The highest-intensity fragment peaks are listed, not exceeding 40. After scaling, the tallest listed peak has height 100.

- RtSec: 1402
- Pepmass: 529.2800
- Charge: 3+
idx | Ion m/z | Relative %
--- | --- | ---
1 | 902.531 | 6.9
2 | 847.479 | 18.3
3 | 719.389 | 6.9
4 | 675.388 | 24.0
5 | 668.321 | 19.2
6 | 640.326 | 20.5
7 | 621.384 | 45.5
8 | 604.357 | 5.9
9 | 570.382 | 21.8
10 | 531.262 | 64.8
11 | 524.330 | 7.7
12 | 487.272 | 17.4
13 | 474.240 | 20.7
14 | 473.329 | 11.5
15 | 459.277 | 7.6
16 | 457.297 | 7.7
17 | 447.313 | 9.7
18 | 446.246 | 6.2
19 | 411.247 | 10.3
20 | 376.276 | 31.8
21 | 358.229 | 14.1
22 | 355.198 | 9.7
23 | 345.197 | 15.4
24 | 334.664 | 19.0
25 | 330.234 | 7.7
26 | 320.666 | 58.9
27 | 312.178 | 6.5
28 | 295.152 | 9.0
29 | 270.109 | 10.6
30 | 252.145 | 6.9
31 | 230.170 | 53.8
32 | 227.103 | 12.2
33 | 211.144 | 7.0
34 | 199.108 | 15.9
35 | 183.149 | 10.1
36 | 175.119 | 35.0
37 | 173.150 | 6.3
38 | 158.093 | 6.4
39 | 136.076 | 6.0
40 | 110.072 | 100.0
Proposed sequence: (+229.16)-DEGHAPEPIVHR
Confidence: high
Error: -1.9 ppm
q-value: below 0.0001
Taxon: Mus musculus
Order not fixed by the main ion series: P6-E7
Peak identities:
immonium H	110.072
b3+	531.262
tag ion	230.170
y5+	621.384
y1+	175.119
b2+	474.240
a4+	640.326
b4+	668.321
b4++	334.664
y7+	847.479
int PE-CO	199.108
b1+	345.197
int PE	227.103
y3+	411.247
int PI-CO	183.149
y2-NH3+	295.152
y4+	524.330
int PI	211.144
y2+	312.178
y1-NH3+	158.093
a2+	446.246
y5-NH3+	604.357

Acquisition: The sample was obtained from Mus musculus. Experimental condition: material: skeletal muscle. The proteins had been digested by trypsin. Instrument of acquisition: Q Exactive HF.